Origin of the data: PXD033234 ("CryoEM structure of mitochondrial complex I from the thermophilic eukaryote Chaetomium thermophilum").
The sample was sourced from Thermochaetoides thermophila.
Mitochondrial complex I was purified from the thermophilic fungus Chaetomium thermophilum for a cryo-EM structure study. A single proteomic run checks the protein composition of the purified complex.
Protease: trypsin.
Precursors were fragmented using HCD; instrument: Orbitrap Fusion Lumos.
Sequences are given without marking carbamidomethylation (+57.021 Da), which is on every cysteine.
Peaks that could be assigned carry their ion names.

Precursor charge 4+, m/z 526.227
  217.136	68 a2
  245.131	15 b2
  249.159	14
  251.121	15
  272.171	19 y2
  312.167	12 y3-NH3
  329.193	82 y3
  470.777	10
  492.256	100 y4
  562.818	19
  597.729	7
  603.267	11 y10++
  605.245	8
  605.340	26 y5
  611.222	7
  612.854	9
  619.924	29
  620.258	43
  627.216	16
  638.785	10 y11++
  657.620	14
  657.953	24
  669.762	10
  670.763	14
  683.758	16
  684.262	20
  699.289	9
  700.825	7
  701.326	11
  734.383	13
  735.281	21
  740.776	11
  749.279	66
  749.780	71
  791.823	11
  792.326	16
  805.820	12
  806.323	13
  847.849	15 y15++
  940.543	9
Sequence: MLYDDSTAGQTFELYGPR with a calcium ion in place of two protons (+37.947 Da); the site is not settled [about even]
Measured neutral mass: 2100.879 Da